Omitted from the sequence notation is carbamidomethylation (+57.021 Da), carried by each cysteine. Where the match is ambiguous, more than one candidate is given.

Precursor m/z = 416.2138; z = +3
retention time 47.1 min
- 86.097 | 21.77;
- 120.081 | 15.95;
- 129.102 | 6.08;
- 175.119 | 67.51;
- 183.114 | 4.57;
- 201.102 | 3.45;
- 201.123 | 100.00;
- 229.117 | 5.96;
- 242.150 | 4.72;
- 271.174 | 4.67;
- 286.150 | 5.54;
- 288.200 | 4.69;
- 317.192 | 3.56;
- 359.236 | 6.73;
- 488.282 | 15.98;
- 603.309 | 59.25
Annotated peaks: b(2)+ at 201.123 | y(1)+ at 175.119 | y(5)+ at 603.309 | L/I immonium at 86.097 | int. DL at 229.117 | y(2)+ at 288.200 | y(2)-NH3+ at 271.174 | b(2)-H2O+ at 183.114
Peptide: TVIGSGEEADLR
Conf.: high
Modified residues: none | Theoretical neutral mass: 1245.6201 Da | Mass error: -0.4 ppm | Matched intensity: 81% | Source protein: FHA domain-containing protein (DC432_03315, A0A2T7WXH8) | Precursor neutral mass: 1245.620 Da

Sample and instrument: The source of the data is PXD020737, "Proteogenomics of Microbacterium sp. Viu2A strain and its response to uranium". Sample origin: Microbacterium sp. The proteins had been digested by trypsin. What were the spectra measured on? Q Exactive HF.